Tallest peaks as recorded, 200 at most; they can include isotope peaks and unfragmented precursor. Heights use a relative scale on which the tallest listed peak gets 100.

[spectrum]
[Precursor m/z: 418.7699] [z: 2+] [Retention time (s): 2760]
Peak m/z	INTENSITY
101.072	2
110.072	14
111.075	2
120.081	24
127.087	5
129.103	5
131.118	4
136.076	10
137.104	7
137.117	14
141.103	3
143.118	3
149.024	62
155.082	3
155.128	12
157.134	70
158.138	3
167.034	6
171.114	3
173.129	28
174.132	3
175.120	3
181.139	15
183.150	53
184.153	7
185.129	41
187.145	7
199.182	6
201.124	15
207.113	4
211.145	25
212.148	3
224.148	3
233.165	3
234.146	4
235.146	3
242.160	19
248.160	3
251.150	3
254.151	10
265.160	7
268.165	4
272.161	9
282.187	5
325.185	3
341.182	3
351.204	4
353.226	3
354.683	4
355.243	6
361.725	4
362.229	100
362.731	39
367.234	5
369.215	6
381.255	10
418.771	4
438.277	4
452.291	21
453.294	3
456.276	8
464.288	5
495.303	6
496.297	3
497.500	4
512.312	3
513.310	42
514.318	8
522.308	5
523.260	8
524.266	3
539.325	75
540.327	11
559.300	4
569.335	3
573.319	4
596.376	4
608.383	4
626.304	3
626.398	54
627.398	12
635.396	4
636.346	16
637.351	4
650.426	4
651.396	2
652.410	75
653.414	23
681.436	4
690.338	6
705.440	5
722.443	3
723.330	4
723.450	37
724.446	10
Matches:
  ALLSAVTR[Label:13C(6)] - confident
Modifications: a heavy SILAC label on R8; Chemical formula: C30[13C]6H67N11O11; Intensity explained: 33%; Measured neutral mass: 835.525 Da; Stretches of unproven order: A1-L2
Fragment ions: 157.134 a2 | 158.138 a2 13C | 181.139 y1 | 185.129 b2 | 254.151 internal-LSA-H2O | 265.160 y2-NH3 | 272.161 internal-LSA | 282.187 y2 | 367.234 b4-H2O | 381.255 y3 | 418.771 p 2+ | 438.277 b5-H2O | 452.291 y4 | 453.294 y4 13C | 456.276 b5 | 539.325 y5 | 540.327 y5 13C | 652.410 y6 | 653.414 y6 13C

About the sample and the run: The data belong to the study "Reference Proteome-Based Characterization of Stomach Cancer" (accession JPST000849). Derived from Homo sapiens. Recorded for this sample: strain: MKN-45; material: cells; health: stomach cancer; fraction: fraction 7. Digestion of the proteins employed trypsin. Mass spectrometer: Q Exactive. Fragmentation method: HCD.